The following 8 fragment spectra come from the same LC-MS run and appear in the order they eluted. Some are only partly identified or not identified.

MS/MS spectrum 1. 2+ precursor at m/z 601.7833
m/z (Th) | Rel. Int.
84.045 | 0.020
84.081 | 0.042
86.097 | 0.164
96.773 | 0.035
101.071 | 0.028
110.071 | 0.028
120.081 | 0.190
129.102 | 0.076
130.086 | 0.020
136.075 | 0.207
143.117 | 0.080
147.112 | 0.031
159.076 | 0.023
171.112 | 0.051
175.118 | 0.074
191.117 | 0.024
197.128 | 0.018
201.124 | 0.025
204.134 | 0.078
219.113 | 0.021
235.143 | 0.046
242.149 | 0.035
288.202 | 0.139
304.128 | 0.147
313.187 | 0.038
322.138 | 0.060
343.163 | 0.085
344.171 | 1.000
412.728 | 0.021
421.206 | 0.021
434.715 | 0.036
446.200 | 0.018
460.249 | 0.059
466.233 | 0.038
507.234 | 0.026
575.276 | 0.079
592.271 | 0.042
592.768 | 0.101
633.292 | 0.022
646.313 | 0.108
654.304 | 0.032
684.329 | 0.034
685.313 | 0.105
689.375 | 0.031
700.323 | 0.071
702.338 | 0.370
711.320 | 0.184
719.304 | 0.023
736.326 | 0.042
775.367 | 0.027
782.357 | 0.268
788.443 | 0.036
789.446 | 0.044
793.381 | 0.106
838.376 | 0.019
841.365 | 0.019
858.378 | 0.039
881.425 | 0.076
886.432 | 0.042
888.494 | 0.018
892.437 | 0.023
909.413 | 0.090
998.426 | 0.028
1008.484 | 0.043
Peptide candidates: {"GTYVAGFSNMR": "firm, 99%"}
Modifications: none
Mass error: -2.4 ppm
Intensity explained: 25%
Specificity: one end was not made by the enzyme
Fragment ions:
782.357: y7
136.075: imm. Y
120.081: imm. F
711.320: y6
304.128: b3-H2O
881.425: y8
175.118: y1
322.138: b3
654.304: y5
507.234: y4
159.076: b2
421.206: b4

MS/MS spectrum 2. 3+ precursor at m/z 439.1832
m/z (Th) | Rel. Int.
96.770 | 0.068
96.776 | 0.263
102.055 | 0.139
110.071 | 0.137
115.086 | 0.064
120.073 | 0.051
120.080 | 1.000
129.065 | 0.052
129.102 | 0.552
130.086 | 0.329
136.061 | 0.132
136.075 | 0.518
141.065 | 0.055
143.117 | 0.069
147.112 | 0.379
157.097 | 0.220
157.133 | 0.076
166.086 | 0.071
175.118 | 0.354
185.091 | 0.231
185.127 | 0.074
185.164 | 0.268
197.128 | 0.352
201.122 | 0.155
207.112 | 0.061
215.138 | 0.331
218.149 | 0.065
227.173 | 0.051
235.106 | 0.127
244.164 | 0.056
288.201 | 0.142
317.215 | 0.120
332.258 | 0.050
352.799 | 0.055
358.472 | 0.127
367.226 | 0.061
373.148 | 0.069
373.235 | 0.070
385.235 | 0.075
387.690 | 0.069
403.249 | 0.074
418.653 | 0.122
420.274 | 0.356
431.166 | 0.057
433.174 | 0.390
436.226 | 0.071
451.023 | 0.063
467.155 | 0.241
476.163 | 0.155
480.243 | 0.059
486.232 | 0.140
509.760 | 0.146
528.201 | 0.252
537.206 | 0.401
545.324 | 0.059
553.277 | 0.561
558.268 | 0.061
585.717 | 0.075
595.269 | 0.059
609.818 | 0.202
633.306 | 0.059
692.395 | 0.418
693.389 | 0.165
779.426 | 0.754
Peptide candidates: {"ELPDLDDDFAK, carrying a calcium ion in place of two protons (+37.947 Da) at an undetermined site": "good, 90%"}
Fragment ions:
120.080: imm. F
129.102: y1-H2O
537.206: y9²⁺
433.174: prec-H2O³⁺
147.112: y1
215.138: a2
130.086: y1-NH3
528.201: y9-H2O²⁺
201.122: y2-NH3
102.055: a1
358.472: y9³⁺
218.149: y2
595.269: y5
480.243: y4
431.166: y7²⁺

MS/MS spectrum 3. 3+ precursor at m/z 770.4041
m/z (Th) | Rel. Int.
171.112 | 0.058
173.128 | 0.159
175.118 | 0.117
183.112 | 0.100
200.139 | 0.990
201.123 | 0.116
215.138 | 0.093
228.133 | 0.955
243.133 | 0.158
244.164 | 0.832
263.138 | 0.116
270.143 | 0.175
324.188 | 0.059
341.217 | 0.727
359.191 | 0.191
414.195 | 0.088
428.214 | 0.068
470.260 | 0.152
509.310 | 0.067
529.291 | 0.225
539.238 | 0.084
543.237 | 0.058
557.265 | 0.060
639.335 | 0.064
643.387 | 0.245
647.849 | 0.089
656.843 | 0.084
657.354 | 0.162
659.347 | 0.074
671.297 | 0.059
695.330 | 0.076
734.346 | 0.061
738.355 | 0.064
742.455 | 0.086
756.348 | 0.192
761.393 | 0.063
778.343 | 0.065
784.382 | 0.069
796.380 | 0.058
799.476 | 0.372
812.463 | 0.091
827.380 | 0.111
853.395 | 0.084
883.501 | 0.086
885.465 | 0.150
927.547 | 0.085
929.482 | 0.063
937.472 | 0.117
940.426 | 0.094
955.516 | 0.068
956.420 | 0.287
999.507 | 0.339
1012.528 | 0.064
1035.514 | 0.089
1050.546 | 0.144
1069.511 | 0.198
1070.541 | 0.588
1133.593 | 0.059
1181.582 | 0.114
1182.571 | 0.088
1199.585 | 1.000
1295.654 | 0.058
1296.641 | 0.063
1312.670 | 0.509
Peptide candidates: {"SLAQE(+14.02)GHSLITSGSQGVNAAVIR": "speculative, 35%"}
Fragment ions:
244.164: a3
799.476: y8
643.387: y6
359.191: internal-ITSG
173.128: a2
1050.546: b10
175.118: y1
937.472: b9
201.123: b2
183.112: b2-H2O
742.455: y7
784.382: b16²⁺
1133.593: b11-H2O
1295.654: b13

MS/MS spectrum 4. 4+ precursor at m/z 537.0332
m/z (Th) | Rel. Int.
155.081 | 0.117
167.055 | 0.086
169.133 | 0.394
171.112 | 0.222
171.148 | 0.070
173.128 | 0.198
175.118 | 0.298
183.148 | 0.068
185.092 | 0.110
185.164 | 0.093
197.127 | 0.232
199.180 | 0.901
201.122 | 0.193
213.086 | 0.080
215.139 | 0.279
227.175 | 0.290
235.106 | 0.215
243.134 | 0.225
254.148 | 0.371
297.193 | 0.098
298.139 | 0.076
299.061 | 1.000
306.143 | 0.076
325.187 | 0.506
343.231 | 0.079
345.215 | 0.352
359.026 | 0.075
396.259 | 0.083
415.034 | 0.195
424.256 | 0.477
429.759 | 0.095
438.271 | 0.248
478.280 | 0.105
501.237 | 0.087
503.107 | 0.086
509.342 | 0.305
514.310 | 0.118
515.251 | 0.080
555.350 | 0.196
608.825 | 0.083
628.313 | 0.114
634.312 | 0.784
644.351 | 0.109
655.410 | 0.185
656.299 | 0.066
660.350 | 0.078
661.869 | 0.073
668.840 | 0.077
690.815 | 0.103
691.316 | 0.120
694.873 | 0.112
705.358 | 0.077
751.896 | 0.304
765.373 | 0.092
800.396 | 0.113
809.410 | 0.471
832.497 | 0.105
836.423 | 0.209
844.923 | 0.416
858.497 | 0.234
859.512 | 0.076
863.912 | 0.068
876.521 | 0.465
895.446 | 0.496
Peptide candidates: unassigned

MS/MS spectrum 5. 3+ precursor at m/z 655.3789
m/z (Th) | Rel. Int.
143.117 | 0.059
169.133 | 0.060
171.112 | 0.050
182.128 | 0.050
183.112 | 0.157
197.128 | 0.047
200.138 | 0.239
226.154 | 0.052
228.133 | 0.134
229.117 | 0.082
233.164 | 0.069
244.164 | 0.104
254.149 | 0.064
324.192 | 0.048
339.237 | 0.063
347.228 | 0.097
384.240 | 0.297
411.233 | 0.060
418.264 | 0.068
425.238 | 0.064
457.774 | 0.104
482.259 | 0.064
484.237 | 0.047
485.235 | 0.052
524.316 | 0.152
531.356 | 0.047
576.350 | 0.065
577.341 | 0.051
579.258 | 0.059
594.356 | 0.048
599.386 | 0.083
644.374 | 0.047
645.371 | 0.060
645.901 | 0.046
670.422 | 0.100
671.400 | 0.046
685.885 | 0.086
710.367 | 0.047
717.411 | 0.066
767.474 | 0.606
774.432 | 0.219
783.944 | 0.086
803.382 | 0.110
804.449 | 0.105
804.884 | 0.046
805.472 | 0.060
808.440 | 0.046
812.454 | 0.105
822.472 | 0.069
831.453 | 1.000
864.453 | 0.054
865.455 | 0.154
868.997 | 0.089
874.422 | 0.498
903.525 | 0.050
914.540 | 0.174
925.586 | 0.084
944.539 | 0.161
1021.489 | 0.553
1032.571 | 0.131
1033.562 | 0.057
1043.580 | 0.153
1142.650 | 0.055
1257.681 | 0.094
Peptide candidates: {"QVIGPVLDVEFPAGK(+57.02)LPK": "fair, 70%"}
Fragment ions:
767.474: y7
384.240: y7²⁺
200.138: a2
914.540: y8
1043.580: y9
524.316: internal-PAGK(+57.02)L
228.133: b2
1032.571: b10-H2O
812.454: y15²⁺
244.164: y2
457.774: y8²⁺
670.422: y6
1257.681: y11
868.997: y16²⁺
685.885: y12²⁺
783.944: y14²⁺
599.386: y5
822.472: b8
576.350: b6-H2O
425.238: internal-PVLD
254.149: internal-GPV
339.237: y3-H2O
411.233: internal-PAGK(+57.02)
1142.650: y10
226.154: y2-H2O
903.525: b9-H2O
324.192: b3-NH3
594.356: b6

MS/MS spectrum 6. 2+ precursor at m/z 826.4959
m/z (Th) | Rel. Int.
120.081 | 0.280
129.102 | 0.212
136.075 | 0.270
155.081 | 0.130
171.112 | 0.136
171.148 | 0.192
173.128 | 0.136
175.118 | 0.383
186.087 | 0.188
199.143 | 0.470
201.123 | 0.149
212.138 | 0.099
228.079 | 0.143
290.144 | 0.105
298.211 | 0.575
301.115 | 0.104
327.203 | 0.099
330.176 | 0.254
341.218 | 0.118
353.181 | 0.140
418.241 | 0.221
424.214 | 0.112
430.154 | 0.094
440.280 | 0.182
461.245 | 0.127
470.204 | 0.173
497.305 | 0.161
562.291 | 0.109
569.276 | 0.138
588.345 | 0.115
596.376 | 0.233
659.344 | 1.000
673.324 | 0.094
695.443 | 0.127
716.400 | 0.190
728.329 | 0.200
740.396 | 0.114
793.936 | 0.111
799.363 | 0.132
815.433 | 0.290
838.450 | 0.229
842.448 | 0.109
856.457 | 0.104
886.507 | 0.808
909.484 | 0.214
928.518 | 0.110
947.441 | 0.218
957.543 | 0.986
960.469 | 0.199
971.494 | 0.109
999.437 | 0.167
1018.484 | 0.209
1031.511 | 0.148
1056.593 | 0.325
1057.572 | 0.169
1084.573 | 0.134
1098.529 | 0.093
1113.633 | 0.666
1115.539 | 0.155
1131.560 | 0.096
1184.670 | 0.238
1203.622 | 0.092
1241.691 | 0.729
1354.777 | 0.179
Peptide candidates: {"VVVLGAGVAGLQAVAT(+27.99)AK": "good, 85%"}
Modifications: formylation on T16
Mass error: +6.3 ppm
Intensity explained: 45%
Fragment ions:
957.543: y10
886.507: y9
1241.691: y14
1113.633: y12
298.211: b3
199.143: b2
1056.593: y11
1184.670: y13
596.376: b7
129.102: y1-H2O
171.148: a2
716.400: y7
186.087: internal-GAG
1354.777: y15
201.123: y2-NH3
171.112: internal-LG
695.443: b8
341.218: internal-VLGA
588.345: y6

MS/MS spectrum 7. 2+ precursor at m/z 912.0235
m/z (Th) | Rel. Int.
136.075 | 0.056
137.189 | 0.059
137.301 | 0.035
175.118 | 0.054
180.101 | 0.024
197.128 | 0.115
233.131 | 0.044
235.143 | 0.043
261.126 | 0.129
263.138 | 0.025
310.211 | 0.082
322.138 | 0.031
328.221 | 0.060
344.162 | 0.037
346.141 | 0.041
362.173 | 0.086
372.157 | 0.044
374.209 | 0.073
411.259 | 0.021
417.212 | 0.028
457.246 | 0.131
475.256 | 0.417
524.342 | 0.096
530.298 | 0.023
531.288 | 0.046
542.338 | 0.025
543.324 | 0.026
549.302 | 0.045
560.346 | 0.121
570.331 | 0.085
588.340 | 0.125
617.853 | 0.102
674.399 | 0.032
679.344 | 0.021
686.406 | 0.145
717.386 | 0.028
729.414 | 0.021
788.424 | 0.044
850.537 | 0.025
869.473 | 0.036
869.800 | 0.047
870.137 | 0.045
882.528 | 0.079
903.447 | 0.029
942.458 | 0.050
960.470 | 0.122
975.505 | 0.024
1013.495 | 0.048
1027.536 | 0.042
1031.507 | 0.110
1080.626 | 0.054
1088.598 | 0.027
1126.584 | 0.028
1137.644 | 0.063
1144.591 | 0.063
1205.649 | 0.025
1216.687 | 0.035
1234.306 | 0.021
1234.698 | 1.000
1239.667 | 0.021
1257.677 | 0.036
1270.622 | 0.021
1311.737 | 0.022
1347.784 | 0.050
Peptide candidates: {"LTLM(+15.99)IPGPTPVPETVLK selected as M+1": "good, 90%"}
Modifications: oxidation on M4
Intensity explained: 68%
Fragment ions:
1234.698: y12
475.256: b4
686.406: y6
457.246: b4-H2O
261.126: internal-LM(+15.99)
588.340: b5
560.346: a5
197.128: b2-H2O
617.853: y12²⁺
524.342: b5-CH4SO
362.173: internal-TLM(+15.99)
570.331: b5-H2O
310.211: b3-H2O
882.528: y8
374.209: internal-LM(+15.99)I
1137.644: y11
328.221: b3
1080.626: y10
1347.784: y13
549.302: internal-PGPTPV
233.131: internal-LM(+15.99)-CO
344.162: internal-TLM(+15.99)-H2O
1216.687: y12-H2O
674.399: y13²⁺
411.259: b4-CH4SO

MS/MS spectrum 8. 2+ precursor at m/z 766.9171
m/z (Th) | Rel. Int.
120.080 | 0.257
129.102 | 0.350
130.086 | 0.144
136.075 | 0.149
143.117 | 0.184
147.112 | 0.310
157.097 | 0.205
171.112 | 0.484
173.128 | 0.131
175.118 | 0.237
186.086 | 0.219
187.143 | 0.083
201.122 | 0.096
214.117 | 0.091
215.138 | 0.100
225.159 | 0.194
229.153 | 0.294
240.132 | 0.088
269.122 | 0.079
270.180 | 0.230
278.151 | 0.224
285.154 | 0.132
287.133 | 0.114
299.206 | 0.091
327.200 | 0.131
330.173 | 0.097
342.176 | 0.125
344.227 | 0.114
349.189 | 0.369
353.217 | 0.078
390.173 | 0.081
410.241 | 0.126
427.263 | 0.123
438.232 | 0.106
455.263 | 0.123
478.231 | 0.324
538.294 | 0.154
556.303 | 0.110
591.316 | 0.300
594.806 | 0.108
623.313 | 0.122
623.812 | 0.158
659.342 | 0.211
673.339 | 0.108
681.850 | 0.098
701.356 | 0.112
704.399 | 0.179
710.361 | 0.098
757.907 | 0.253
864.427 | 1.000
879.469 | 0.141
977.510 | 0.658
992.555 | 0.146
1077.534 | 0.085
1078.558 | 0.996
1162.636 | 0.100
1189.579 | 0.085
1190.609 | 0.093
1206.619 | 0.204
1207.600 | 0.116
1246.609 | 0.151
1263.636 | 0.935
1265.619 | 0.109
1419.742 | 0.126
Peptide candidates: {"IGVGQIVC(+57.02)ILEAMK selected as M+2": "tentative, 60%", "IGVGQ(+0.98)IVC(+57.02)ILEAMK selected as M+1": "speculative, 25%"}
The extra dalton could be deamidation or an isotope peak.
Fragment ions, assuming the first:
864.427: y7
171.112: b2
349.189: y3
129.102: y1-H2O
478.231: y4
147.112: y1
591.316: y5
270.180: b3
278.151: y2
143.117: a2
704.399: y6
130.086: y1-NH3
285.154: internal-VGQ
327.200: b4
342.176: internal-GVGQ
427.263: a5
455.263: b5
438.232: b5-NH3
299.206: a4
214.117: internal-GVG

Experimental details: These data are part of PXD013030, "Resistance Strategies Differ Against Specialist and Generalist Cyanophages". Sample conditions: organism: Synechococcus; treatment: cyanophage infection. Proteins were proteolysed with trypsin. Peptides were fragmented with HCD and the spectra were recorded on Q Exactive.